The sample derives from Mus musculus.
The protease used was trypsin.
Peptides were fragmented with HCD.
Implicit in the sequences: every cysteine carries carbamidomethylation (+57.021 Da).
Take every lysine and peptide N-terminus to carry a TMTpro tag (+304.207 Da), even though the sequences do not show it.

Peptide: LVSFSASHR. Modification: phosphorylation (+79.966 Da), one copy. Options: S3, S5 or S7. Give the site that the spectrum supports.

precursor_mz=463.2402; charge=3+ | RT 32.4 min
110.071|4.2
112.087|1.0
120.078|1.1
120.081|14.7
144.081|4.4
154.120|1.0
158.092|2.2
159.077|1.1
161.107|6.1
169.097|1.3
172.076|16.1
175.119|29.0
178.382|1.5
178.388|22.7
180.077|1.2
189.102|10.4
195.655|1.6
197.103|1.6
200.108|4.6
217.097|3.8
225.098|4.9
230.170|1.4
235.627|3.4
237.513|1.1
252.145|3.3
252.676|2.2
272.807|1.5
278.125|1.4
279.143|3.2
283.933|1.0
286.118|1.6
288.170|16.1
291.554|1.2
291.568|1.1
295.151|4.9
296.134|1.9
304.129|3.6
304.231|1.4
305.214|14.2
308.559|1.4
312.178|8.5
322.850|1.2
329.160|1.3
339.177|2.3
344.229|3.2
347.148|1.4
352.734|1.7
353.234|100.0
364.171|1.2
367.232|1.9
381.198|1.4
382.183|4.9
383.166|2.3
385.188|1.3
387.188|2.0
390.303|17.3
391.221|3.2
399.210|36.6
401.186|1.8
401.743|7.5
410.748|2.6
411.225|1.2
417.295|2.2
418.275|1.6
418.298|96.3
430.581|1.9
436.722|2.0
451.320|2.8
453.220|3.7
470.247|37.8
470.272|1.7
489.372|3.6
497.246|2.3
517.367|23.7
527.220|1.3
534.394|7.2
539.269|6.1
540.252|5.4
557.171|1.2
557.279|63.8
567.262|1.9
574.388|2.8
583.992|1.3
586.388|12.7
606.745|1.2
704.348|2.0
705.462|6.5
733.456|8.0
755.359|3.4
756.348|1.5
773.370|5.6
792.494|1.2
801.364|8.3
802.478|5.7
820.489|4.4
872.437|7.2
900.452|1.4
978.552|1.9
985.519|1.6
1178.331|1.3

It is S3, and not S5, that fits y5++ at 279.143, y5 at 557.279 and y6 at 704.348. Looking at y3 at 399.210, y4 at 470.247 and y5 at 557.279, the match is with S3, not with S7. Assigned site S3: LVS[Phospho]FSASHR.

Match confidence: 99%
Assignments: 110.071 Imm-H, 112.087 Imm-R-NH3, 120.081 Imm-F, 158.092 y1-NH3, 159.077 int. SA, 175.119 y1, 197.103 int. SH-CO, 200.108 y3++, 225.098 int. SH, 235.627 y4++, 278.125 int. ASH-H2O, 279.143 y5++, 295.151 y2-NH3, 296.134 int. ASH, 305.214 tag ion, 312.178 y2, 381.198 y3-H2O, 382.183 y3-NH3, 383.166 int. SASH, 387.188 y7-H3PO4++, 390.303 a1, 399.210 y3, 418.298 b1, 430.581 prec-H3PO4+++, 436.722 y8-H3PO4++, 453.220 y4-NH3, 470.247 y4, 489.372 a2, 517.367 b2, 539.269 y5-H2O, 540.252 y5-NH3, 557.279 y5, 586.388 b3-H3PO4, 704.348 y6, 733.456 b4-H3PO4, 773.370 y7-H3PO4, 820.489 b5-H3PO4, 872.437 y8-H3PO4, 900.452 b5-H2O, 978.552 b7-H3PO4